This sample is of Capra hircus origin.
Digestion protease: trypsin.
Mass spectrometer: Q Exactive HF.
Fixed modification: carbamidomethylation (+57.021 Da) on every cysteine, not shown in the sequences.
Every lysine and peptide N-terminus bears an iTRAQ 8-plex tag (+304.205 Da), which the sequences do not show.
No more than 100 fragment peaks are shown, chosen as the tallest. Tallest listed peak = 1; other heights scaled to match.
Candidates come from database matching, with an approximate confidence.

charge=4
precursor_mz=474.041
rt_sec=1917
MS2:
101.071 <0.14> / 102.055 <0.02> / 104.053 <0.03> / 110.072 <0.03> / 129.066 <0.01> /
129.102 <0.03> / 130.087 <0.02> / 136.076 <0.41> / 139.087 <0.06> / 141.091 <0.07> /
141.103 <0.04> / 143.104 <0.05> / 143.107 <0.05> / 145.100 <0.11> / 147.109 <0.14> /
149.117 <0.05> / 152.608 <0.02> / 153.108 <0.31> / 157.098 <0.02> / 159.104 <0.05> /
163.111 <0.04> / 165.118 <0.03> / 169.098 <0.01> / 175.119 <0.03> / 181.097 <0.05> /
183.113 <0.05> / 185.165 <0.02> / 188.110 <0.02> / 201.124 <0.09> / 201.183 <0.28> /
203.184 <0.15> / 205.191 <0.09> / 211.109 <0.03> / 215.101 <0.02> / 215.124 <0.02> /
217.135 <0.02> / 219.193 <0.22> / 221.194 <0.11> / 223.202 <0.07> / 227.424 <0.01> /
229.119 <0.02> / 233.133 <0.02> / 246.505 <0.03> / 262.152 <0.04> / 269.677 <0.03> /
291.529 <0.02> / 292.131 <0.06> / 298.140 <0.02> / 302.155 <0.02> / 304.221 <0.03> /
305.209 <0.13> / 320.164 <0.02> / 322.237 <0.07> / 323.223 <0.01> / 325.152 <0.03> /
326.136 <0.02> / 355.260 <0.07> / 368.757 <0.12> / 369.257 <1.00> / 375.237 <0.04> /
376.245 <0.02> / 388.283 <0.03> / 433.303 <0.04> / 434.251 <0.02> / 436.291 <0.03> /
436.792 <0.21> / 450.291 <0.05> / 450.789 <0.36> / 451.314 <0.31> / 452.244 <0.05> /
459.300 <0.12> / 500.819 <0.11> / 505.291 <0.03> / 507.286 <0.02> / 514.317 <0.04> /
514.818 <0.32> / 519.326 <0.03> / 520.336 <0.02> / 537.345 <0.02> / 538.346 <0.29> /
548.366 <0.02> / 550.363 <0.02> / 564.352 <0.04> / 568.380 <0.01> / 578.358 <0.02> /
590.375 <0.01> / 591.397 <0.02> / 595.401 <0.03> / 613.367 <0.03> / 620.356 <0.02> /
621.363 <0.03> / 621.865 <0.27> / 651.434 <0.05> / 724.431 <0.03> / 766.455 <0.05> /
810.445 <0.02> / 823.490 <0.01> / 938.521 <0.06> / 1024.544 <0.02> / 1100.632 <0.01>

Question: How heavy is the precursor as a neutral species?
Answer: Neutral mass = 4 × (m/z − 1.00728) = 1892.135 Da.

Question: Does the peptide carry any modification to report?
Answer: None to report.

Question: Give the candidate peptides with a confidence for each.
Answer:
- KYQVDLSK | 99%

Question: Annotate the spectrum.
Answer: {"101.07": "Imm-Q", "136.08": "Imm-Y", "183.11": "int(LS-H2O)", "201.12": "int(LS)", "215.10": "int(VD)", "217.14": "y5^4+", "229.12": "int(DL)", "269.68": "y2^2+", "305.21": "intact tag", "369.26": "b1^2+", "433.30": "y1-H2O", "450.79": "b2^2+", "451.31": "y1", "514.82": "b3^2+", "520.34": "y2-H2O", "538.35": "y2", "564.35": "b4^2+", "621.87": "b5^2+", "651.43": "y3", "766.46": "y4"}